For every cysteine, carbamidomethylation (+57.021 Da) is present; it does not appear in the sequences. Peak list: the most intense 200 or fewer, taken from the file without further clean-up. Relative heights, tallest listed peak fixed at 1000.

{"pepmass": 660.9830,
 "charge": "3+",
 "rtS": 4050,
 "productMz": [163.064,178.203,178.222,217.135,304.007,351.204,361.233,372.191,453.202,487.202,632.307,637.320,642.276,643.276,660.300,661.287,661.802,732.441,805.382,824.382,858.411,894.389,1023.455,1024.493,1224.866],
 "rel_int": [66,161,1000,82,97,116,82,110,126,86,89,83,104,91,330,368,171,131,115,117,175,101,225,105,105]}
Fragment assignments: 858.411 y7, 824.382 b6, 351.204 y3, 805.382 y14++, 372.191 b2
Likeliest peptide: EK[GG]PPEEPTTWTGYFGK
Probability: 90%
Formula: C91H129N21O29 | Monoisotopic mass: 1979.9265 Da | Error: +0.3 ppm | Share of listed intensity explained: 15% | Bond coverage: 4 of 15 | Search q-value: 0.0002 | From protein: WD repeat domain phosphoinositide-interacting protein 2 (WIPI2, Q9Y4P8) | Protein's organism: Homo sapiens

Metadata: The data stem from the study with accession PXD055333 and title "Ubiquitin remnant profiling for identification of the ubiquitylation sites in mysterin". The sample comes from Homo sapiens. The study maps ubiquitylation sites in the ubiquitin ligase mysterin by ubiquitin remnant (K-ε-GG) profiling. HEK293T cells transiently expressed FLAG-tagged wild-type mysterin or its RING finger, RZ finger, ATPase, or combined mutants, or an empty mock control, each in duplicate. The sample: strain: HEK293T; material: cells; genotype: mysterin wild type overexpression; extract: K-ε-GG ubiquitin remnant peptide enrichment. Proteolytic enzyme: trypsin. Mass spectrometer Orbitrap Fusion Lumos, fragmentation HCD.